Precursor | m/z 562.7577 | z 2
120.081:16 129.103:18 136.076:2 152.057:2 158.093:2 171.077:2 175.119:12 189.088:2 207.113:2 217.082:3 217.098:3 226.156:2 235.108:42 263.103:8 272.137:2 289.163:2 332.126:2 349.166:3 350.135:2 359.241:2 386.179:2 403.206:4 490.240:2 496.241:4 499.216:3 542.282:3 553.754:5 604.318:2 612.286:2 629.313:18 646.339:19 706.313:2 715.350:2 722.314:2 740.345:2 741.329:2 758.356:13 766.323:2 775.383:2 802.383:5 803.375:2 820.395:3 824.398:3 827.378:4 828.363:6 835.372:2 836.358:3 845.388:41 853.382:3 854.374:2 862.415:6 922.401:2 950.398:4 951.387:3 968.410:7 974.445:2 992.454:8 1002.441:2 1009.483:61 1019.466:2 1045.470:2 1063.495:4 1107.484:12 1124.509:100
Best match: DFSESRNNR - 99%
Modifications: none | Error: +0.2 ppm | Matched intensity: 77% | Bond coverage: 7 of 8 | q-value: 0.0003 | From protein: Heterogeneous nuclear ribonucleoprotein L (HNRNPL, P14866) | Residues: 476-484 | Taxon: Homo sapiens | Observed mass: 1123.501 Da | Residues the ladder does not order: S5-R6
Fragment annotation:
imm(F) 120.081
y1-NH3 158.093
y1 175.119
internal SE-CO 189.088
internal SE 217.082
a2 235.108
b2 263.103
y2-NH3 272.137
y2 289.163
b3-H2O 332.126
b3 350.135
y3-NH3 386.179
y3 403.206
y8-H2O²⁺ 496.241
y4-NH3 542.282
p-H2O²⁺ 553.754
y5-NH3 629.313
y5 646.339
b6 722.314
y6-NH3 758.356
y6 775.383
b7 836.358
y7-NH3 845.388
y7 862.415
a8 922.401
b8 950.398
y8-NH3 992.454
y8 1009.483
p 1124.509

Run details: Sample from Homo sapiens. The sample: material: lung tumor tissue; clinical group: non-small cell lung carcinoma; extract: MHC class I immunoprecipitation (W6/32), eluted peptides. No protease was used to prepare these peptides. What were the spectra measured on? orbitrap.